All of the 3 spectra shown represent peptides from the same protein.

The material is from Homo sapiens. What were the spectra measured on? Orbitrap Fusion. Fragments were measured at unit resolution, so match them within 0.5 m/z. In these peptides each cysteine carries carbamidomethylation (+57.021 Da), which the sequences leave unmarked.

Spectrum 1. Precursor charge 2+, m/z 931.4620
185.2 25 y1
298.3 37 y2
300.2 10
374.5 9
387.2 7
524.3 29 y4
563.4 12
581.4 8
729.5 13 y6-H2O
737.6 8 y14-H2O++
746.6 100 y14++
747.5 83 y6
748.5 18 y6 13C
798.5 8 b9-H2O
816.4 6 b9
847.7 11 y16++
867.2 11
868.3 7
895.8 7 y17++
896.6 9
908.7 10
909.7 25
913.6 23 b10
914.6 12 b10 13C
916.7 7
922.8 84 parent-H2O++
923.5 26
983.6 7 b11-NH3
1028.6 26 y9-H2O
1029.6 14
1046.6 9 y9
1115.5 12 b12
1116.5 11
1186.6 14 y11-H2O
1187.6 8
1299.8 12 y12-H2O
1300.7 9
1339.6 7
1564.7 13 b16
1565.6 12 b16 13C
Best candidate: APSDSSLGTPSDGR(+10)PELR(+10) (secure, 99%)

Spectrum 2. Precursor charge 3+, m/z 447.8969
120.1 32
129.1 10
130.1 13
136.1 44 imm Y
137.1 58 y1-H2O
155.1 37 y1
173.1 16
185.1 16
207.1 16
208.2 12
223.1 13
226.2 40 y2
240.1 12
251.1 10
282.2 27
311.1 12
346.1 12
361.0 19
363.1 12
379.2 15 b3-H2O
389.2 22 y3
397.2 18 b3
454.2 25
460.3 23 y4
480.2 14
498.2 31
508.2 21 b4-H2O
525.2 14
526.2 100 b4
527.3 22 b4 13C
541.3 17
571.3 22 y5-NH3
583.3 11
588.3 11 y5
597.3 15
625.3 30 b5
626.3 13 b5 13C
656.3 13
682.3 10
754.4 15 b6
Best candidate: ER(+10)TEVEQAYAK(+8) (secure, 99%)

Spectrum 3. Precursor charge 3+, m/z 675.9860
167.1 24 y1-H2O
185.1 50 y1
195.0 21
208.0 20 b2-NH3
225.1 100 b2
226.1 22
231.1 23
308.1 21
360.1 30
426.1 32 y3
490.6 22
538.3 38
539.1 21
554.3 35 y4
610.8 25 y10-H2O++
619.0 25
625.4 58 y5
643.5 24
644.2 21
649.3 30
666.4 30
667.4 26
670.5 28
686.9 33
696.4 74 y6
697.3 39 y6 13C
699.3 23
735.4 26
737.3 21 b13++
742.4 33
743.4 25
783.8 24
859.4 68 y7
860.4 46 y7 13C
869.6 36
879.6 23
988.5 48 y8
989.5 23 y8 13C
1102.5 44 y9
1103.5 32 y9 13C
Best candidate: SHM(ox)AEESK(+8)NEYAAQLQR(+10) (secure, 99%)

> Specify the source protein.
Cdc42-interacting protein 4 (TRIP10, Q15642).

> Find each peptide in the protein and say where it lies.
ERTEVEQAYAK (34-44), SHMAEESKNEYAAQLQR (180-196), APSDSSLGTPSDGRPELR (294-311).

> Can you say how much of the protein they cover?
The protein has 601 residues and they cover 46 of them (8%).